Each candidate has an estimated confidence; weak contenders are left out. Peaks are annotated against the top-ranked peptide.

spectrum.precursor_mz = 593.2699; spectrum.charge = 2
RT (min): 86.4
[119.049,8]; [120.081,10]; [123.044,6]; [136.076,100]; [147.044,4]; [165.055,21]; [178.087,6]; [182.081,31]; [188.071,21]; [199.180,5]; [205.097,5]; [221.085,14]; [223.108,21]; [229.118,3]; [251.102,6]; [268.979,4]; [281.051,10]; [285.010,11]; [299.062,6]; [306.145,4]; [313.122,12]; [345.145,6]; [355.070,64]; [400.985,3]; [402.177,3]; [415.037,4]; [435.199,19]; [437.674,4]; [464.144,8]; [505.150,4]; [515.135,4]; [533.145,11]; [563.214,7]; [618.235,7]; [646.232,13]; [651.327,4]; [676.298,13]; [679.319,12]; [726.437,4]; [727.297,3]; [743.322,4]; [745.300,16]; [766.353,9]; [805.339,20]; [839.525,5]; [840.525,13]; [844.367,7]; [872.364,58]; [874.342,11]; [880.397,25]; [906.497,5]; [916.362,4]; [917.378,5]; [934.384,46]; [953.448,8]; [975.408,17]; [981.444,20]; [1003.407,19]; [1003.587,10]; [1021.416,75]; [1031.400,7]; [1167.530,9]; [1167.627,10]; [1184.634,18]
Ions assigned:
m/z 136.076: immonium Y
m/z 880.397: b7
m/z 981.444: b8
m/z 435.199: b3
m/z 679.319: b5
m/z 120.081: immonium F
m/z 766.353: b6
m/z 953.448: a8
m/z 205.097: y1
m/z 651.327: a5
m/z 306.145: y2
m/z 402.177: y3-18
Best hit: RYDPFSNTW, probability 99%
Chemical formula: C55H72N14O16 | Calculated mass: 1184.5251 Da | Precursor error: +0.1 ppm | Explained intensity: 24% | Protein match: Kelch-like protein 35 (KLHL35, Q6PF15)

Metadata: This one is from Homo sapiens. Proteolytic digestion was not part of the sample preparation. The mass spectrometer was Orbitrap Ascend.